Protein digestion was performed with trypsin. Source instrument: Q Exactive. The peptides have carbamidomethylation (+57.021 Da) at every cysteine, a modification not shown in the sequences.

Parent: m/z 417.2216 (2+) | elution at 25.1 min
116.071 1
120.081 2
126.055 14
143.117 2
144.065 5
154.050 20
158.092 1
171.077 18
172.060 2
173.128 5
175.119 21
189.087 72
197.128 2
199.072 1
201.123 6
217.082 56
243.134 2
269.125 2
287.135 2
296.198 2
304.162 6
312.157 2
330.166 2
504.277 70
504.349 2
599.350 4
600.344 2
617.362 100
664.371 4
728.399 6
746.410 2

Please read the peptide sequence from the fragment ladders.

The precursor ion at m/z 417.2216 carries charge 2+, so its neutral mass is 832.429 Da.

Take water plus a proton (19.018) as the start and read the y series from the C-terminus:
y1 175.119: +156.101 = R
y2 304.162: +129.043 = E
y4 504.277: +200.115 = tentatively L/I + S, or T + V, order unknown
y5 617.362: +113.085 = L/I
y6 746.410: +129.048 = E
The last y ion falls 87.03 short of MH+, which corresponds to S

b series (read from the N-terminus; start 1.007, a proton):
b2 217.082: +216.075 = tentatively D + T, or E + S, order unknown
b3 330.166: +113.084 = L/I

Partial sequence: SEL[gap 200.115]ER. L is written for L/I.

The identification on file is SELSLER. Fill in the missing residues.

200.115: SL, 200.116 by calculation
Peptide mass: 832.429 Da (calculated).

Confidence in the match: very high
Marked peaks: y1-NH3 = 158.092; int LS-CO = 173.128; y1 = 175.119; a2 = 189.087; b2-H2O = 199.072; int LS = 201.123; b2 = 217.082; int EL = 243.134; y2-NH3 = 287.135; y2 = 304.162; b3-H2O = 312.157; b3 = 330.166; y4 = 504.277; y5-H2O = 599.350; y5 = 617.362; y6-H2O = 728.399; y6 = 746.410